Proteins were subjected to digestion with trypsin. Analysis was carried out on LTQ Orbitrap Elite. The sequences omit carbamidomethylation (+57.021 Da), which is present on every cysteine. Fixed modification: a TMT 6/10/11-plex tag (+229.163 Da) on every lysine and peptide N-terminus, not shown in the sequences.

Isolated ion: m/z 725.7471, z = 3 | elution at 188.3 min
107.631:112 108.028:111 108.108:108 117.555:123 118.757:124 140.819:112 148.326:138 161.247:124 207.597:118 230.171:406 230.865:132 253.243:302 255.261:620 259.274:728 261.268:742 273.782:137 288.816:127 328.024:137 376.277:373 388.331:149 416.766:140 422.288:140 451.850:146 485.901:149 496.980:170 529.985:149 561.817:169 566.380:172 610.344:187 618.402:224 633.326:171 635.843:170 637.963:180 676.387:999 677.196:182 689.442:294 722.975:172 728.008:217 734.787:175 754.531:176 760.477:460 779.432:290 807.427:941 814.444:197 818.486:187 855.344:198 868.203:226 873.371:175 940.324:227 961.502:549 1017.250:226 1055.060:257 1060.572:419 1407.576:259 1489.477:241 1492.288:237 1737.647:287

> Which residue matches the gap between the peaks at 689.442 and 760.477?
The spacing of 71.035 matches alanine (A), whose residue mass is 71.037.

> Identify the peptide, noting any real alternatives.
VFAEMPGVQQVAAEIK (almost certain)

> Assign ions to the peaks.
intact tag = 230.171, y1 = 376.277, y3 = 618.402, b4 = 676.387, y4 = 689.442, y5 = 760.477, a5 = 779.432, b5 = 807.427, b7 = 961.502, b8 = 1060.572

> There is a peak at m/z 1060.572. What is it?
mz=1060.572; ion=b8; description=the first 8 residues (VFAEMPGV), charge 1+